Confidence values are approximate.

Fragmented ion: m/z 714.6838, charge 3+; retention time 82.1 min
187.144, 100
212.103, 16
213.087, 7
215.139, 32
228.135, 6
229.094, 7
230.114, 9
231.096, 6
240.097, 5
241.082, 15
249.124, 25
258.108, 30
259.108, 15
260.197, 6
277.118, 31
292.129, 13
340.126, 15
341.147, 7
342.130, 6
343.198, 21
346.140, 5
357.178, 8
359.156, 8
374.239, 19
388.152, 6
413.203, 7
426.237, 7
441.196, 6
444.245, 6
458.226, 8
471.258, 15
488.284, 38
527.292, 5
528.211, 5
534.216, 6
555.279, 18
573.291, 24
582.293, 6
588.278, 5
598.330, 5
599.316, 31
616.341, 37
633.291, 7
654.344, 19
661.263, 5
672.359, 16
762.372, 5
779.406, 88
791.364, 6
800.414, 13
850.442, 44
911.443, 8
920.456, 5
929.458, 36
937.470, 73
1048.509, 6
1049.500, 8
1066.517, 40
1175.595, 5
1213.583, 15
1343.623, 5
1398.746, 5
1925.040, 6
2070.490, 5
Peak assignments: y2 260.197 | y3 374.239 | y4 488.284 | y5 616.341 | y6 779.406 | y7 850.442 | y8 937.470 | y9 1066.517 | y10 1213.583 | b2 215.139 | b3 343.198 | b4 444.245 | b5 573.291 | b6 672.359 | b7 800.414 | b8 929.458 | y4-NH3 471.258 | y5-NH3 599.316 | y6-NH3 762.372 | y8-NH3 920.456 | y9-H2O 1048.509 | b4-H2O 426.237 | b5-H2O 555.279 | b6-H2O 654.344 | b8-H2O 911.443 | a2 187.144 | int(QT-H2O) 212.103 | int(TE-H2O) 213.087 | int(VQ) 228.135 | int(NN) 229.094 | int(QT) 230.114 | int(TE) 231.096 | int(QE-H2O) 240.097 | int(EF-CO) 249.124 | int(QE) 258.108 | int(EF-H2O) 259.108 | int(EF) 277.118 | int(YQ) 292.129 | int(QTE-H2O) 341.147 | int(EVQ) 357.178 | int(QTE) 359.156 | int(QTEV) 458.226 | int(QEFE) 534.216 | y9-H2O 13C 1049.500
Top candidate: TLQTEVQEFESAYQNNLK (0.99)
Mods: none
Precursor mass error: +0.9 ppm
Intensity explained: 88%
Bond coverage: 15 of 17
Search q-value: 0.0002
Order not shown by the fragments: T1-L2, L17-K18

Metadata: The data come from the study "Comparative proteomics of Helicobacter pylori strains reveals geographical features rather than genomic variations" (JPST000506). Experimental condition: organism: Helicobacter pylori. The digesting enzyme was trypsin.